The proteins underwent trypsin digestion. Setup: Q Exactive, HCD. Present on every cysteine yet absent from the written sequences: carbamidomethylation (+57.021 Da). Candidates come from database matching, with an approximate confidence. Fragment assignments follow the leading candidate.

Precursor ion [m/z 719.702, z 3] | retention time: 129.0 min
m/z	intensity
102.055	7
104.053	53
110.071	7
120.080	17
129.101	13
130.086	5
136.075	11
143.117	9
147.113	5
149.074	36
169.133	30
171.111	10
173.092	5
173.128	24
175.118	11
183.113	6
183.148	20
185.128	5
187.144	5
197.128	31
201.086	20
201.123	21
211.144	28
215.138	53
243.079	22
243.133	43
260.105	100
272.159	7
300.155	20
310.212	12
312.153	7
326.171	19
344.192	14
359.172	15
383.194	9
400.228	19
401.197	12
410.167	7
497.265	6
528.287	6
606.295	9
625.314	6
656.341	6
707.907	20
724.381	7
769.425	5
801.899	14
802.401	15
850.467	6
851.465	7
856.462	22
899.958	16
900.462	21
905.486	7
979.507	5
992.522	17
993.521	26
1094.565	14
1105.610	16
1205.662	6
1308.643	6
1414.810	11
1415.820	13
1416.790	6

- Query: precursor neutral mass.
  2156.084 Da, where the mass equals 3 times (m/z − 1.00728).

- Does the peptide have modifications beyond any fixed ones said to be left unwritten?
  None.

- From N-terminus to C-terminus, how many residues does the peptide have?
  The peptide has 19 residues.

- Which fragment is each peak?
  y1 at 175.118, y4 at 400.228, y5 at 528.287, y6 at 656.341, y7 at 769.425, y8 at 856.462, y9 at 993.521, y9^2 at 497.265, y10 at 1094.565, y12 at 1308.643, y14^2 at 801.899, y16^2 at 899.958, b2 at 260.105, b3 at 359.172, b2-17 at 243.079, internal PVF at 344.192, internal FFD at 410.167, immonium M at 104.053, immonium H at 110.071, immonium F at 120.080, y14^2 M+1 at 802.401, y16^2 M+1 at 900.462

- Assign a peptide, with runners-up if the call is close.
  MQVPVFFDVTHSLQQPGAR
Estimated confidence: very high

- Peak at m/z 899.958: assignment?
  The signal at m/z 899.958 is annotated y16^2: the last 16 residues (PVFFDVTHSLQQPGAR), charge 2+.

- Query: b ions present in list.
  b2 and b3.

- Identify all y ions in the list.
  y1, y4, y5, y6, y7, y8, y9, y10, y12, y14 and y16.